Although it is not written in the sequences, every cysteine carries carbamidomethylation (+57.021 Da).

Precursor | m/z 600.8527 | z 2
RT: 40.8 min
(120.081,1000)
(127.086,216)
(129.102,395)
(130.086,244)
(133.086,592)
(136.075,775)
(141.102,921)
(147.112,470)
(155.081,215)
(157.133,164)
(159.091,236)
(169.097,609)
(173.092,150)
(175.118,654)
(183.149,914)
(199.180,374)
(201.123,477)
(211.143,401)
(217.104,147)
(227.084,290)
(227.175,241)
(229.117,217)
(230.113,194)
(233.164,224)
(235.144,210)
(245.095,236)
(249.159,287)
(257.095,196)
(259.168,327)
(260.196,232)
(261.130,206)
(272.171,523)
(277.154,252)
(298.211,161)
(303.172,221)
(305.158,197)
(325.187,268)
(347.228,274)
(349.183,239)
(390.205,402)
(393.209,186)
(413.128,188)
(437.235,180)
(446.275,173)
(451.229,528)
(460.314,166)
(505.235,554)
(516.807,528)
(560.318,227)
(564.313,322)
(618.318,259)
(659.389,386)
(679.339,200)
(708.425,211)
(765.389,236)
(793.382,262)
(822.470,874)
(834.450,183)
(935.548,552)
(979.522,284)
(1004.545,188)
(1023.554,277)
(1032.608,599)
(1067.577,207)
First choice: PAPLNTFLSIK (confidence 0.99)
PTMs: none | Molecular formula: C57H93N13O15 | Precursor error: -0.5 ppm | Bonds covered: 8 of 10 | From protein: Zinc finger protein 318 (ZNF318, Q5VUA4) | Protein positions: 1370-1380 | Observed mass: 1199.691 Da | Stretches of unproven order: P1-A2, T6-F7
Fragment annotation: immonium F = 120.081 | y1-H2O = 129.102 | y1-NH3 = 130.086 | a2 = 141.102 | y1 = 147.112 | b2 = 169.097 | y2 = 260.196 | int PLN = 325.187 | y3 = 347.228 | y4 = 460.314 | y9²⁺ = 516.807 | y6 = 708.425 | y7 = 822.470 | y8 = 935.548 | y9 = 1032.608

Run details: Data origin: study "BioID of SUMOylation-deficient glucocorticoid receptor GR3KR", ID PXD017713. The sample originates from Homo sapiens. Experimental condition: strain: Flp-In 293 T-REx; material: cells; genotype: BirA*-GR3KR SUMOylation-deficient glucocorticoid receptor (K277,293,703R), tetracycline-inducible; treatment: dexamethasone; time: 6 h; extract: Strep-Tactin biotin pull-down. Enzyme: trypsin. The peptide ions were fragmented by HCD; the mass spectrometer was LTQ Orbitrap Elite.